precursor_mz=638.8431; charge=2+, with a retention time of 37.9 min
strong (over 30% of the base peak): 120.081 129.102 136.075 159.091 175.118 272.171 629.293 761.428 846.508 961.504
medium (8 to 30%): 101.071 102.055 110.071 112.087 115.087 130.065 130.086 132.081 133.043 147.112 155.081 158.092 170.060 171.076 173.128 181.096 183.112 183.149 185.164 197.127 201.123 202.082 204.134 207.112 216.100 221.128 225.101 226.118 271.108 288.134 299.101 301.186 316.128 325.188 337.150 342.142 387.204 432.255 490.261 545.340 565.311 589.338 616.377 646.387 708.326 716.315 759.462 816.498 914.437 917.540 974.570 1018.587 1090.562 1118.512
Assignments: 175.118 (y1); 432.255 (y4); 545.340 (y5); 616.377 (y6); 816.498 (y8); 974.570 (y10); 202.082 (b2); 158.092 (y1-NH3); 112.087 (Imm-R-NH3)
First choice: (cam)-SGTSASLAISGLR
Chance of being right: 0.35
Precursor neutral mass: 1275.672 Da

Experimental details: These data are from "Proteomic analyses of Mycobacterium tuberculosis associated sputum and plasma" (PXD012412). Organisms in this study: Mycobacterium tuberculosis and Homo sapiens. Sample conditions: extract: FASP tryptic digest. Proteins were subjected to digestion with trypsin. The instrument in this experiment was Q Exactive; ions were fragmented by HCD.